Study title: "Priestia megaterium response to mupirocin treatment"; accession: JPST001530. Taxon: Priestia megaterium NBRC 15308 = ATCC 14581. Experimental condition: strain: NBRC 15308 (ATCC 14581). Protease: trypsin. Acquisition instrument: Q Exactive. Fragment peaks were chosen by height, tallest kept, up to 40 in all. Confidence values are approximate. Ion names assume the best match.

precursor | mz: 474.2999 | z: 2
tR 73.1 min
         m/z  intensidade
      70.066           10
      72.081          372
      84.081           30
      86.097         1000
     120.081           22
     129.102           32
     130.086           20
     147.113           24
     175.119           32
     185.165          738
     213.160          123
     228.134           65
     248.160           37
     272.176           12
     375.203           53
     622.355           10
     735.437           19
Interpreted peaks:
* 147.113 = y1 +K
* 248.160 = y2 +T
* 622.355 = y5 +NFI
* 735.437 = y6 +L
* 213.160 = b2 +LV
* 129.102 = y1-H2O
* 130.086 = y1-NH3
* 185.165 = a2
* 228.134 = int LN
* 375.203 = int LNF
* 72.081 = Imm-V
* 84.081 = Imm-K-NH3
* 86.097 = Imm-L/I
* 120.081 = Imm-F
Leading candidate: LVLNFITK (firm)
Monoisotopic mass: 946.5852 Da
Mass error: +0.1 ppm
Backbone bonds with an ion: 4 of 7
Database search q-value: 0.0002
From protein: 5'-methylthioadenosine/S-adenosylhomocysteine nucleosidase (mtnN, A0A0B6AI71)
Residues: 222-229
Protein's organism: Priestia megaterium
Measured neutral mass: 946.585 Da
Residues the ladder does not order: L1-V2, N4-I6